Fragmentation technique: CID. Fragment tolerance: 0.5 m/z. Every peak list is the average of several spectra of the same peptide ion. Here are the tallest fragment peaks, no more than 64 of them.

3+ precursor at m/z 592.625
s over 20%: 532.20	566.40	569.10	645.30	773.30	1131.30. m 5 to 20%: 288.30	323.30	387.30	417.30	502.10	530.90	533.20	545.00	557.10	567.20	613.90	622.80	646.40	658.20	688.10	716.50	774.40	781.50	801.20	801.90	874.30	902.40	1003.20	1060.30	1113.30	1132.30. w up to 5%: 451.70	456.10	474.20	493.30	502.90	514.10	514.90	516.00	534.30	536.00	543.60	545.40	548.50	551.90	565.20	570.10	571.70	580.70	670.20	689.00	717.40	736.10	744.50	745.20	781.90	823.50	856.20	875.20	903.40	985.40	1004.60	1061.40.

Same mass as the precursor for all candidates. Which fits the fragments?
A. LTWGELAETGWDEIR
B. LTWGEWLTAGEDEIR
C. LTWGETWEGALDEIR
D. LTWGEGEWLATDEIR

C; LTWGETWEGALDEIR. b and y ions matched in the spectrum: 6 for A, 8 for B, 17 for C and 10 for D.

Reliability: confident, 99%
Fragment matches: {"y4": 532.20, "y5": 645.30, "y7": 773.30, "b10++": 566.40, "b10": 1131.30, "b5-H2O": 569.10, "y4 isotope": 533.20, "b11++": 622.80, "y3": 417.30, "y13++": 781.50, "b10 isotope": 1132.30, "y2": 288.30, "y5 isotope": 646.40, "b14++": 801.20, "y7 isotope": 774.40, "y9++": 545.00, "y5++": 323.30, "b7": 874.30, "b8": 1003.20, "b9": 1060.30, "y8": 902.40, "y7++": 387.30, "y8++": 451.70, "b5-H2O isotope": 570.10, "y8 isotope": 903.40, "b9 isotope": 1061.40, "b7 isotope": 875.20, "b6-H2O": 670.20}